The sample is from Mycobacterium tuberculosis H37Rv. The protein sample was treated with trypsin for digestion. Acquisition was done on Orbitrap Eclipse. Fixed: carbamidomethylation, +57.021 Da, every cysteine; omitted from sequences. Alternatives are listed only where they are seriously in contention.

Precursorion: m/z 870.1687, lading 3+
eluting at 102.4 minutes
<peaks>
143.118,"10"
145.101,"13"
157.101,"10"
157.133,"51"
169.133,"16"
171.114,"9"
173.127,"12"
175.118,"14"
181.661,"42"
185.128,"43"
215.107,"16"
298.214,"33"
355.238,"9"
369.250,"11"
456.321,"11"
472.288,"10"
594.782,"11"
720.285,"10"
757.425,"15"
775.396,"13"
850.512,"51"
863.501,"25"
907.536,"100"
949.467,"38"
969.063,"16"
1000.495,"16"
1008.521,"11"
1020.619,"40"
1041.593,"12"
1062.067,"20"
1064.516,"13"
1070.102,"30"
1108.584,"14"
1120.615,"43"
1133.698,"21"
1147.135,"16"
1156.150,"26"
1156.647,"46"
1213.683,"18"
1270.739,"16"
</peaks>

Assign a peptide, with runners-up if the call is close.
{"ALIATGEQVLVNEHLIGPPPATVIR": 0.99}

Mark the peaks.
- 175.12: y1 +R
- 850.51: y8
- 907.54: y9 +G
- 1020.62: y10 +I
- 1133.70: y11 +L
- 757.43: y14++ +NEH
- 863.50: y16++ +LV
- 1041.59: y19++ +EQV
- 1070.10: y20++ +G
- 1120.62: y21++ +T
- 1156.15: y22++ +A
- 185.13: b2 +AL
- 298.21: b3 +I
- 369.25: b4 +A
- 1147.14: y22-H2O++
- 157.13: a2
- 143.12: internal-IG-CO
- 171.11: internal-IG
- 1156.65: y22++ 13C

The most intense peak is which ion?
At m/z 907.536: y9, corresponding to the last 9 residues (GPPPATVIR), charge 1+.

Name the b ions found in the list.
b2, b3 and b4.

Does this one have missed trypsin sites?
No.

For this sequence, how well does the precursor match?
m/z calculated: 870.1656. Resulting error: +3.6 ppm.